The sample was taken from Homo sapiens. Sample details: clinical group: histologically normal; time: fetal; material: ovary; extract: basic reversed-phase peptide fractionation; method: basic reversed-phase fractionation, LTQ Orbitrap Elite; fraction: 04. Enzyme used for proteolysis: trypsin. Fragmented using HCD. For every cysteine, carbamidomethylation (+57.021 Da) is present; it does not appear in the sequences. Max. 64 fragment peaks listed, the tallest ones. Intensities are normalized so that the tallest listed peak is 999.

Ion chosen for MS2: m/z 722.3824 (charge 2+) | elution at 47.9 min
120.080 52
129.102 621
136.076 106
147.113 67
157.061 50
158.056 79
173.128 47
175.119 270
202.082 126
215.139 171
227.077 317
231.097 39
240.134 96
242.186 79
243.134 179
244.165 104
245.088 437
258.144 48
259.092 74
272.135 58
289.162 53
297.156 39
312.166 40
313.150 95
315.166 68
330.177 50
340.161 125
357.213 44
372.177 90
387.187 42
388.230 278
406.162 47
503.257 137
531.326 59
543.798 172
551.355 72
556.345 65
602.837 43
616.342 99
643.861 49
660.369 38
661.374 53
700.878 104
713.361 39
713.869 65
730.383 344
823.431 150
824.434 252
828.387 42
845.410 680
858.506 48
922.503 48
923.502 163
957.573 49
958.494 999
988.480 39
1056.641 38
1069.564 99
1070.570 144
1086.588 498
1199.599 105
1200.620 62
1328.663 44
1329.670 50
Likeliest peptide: [+43.0058]-NSLKIDNLDVNR, probability 0.99
Modifications: carbamylation on the N-terminus
Explained intensity: 59%
Backbone bonds with an ion: 11 of 11
Protein: PC4 and SFRS1-interacting protein (PSIP1, O75475)
Residues: 361-372
Precursor neutral mass: 1442.750 Da
Annotated peaks:
175.12: y1
289.16: y2
388.23: y3
503.26: y4
616.34: y5
730.38: y6
845.41: y7
958.49: y8
1086.59: y9
543.80: y9++
643.86: y11++
158.06: b1
245.09: b2
272.14: y2-NH3
713.36: y6-NH3
828.39: y7-NH3
1069.56: y9-NH3
227.08: b2-H2O
340.16: b3-H2O
923.50: b8-H2O
330.18: a3
713.87: precursor-NH3++
242.19: int LK
357.21: int KID
Another precursor seems to contribute: IEEFVYEKLDR, charge 2, m/z 720.87; its peaks: b2 243.13, b3 372.18, y4 531.33, y5 660.37, y6 823.43, y7 922.50